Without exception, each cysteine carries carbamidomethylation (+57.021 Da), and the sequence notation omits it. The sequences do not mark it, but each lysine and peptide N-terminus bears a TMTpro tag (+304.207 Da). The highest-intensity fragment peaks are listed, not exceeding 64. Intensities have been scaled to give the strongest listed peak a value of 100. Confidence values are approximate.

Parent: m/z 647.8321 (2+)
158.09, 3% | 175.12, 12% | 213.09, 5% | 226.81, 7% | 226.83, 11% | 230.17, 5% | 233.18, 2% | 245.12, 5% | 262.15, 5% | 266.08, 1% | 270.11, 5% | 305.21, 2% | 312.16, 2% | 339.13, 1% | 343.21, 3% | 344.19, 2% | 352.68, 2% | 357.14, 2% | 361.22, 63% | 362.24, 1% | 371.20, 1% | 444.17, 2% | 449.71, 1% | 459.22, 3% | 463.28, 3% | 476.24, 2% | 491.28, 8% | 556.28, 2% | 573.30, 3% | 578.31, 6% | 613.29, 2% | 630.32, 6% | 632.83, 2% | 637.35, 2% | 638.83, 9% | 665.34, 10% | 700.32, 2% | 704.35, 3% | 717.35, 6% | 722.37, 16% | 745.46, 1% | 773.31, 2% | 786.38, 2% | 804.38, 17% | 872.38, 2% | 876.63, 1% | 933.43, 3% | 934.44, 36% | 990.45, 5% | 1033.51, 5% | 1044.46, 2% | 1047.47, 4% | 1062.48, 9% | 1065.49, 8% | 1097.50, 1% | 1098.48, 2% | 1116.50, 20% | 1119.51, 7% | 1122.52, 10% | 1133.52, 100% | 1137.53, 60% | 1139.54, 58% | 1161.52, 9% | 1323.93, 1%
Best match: GESSGPDVSR - 99%
Modified residues: only the fixed ones; Elemental formula: C46[13C]7H88N14[15N]2O21; Error: +0.8 ppm; Explained intensity: 42%
Ions assigned: y1-17 = 158.09 | y1 = 175.12 | y2-17 = 245.12 | y2 = 262.15 | GPD internal = 270.11 | intact tag = 305.21 | PDV internal = 312.16 | y3-18 = 343.21 | y3-17 = 344.19 | SGPD internal = 357.14 | y3 = 361.22 | b1 = 362.24 | y4-17 = 459.22 | a2 = 463.28 | y4 = 476.24 | b2 = 491.28 | y5-17 = 556.28 | y5 = 573.30 | b3 = 578.31 | y6-17 = 613.29 | y6 = 630.32 | a4 = 637.35 | precursor-18^2 = 638.83 | b4 = 665.34 | y7-17 = 700.32 | b5-18 = 704.35 | y7 = 717.35 | b5 = 722.37 | y8-18 = 786.38 | y8 = 804.38 | y9 = 933.43 | b7 = 934.44 | b8 = 1033.51

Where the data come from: Peptides were produced with trypsin as the protease. Mass spectrometer: Orbitrap Fusion Lumos.